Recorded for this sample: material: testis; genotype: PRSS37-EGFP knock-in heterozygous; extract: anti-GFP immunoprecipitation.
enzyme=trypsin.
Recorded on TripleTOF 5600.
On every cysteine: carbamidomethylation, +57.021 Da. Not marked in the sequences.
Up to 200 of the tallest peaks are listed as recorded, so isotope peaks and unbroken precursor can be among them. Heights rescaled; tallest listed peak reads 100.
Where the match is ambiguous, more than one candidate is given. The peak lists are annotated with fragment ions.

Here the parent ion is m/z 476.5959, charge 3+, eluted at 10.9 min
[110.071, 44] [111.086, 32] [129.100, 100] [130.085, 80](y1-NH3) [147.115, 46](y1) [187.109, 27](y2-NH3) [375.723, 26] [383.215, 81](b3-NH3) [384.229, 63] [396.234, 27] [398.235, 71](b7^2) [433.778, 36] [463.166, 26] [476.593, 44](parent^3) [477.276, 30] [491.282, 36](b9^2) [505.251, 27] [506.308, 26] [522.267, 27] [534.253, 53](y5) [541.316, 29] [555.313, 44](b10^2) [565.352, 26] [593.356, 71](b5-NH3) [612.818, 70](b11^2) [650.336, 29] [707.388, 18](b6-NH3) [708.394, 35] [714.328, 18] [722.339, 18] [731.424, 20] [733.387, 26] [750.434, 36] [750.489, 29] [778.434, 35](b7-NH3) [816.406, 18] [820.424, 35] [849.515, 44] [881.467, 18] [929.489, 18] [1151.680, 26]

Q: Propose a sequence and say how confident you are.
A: RSRPLNAVSQDGK
Posterior probability: 0.99

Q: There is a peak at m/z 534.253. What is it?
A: What appears at m/z 534.253 is y5, namely the last 5 residues (SQDGK), charge 1+.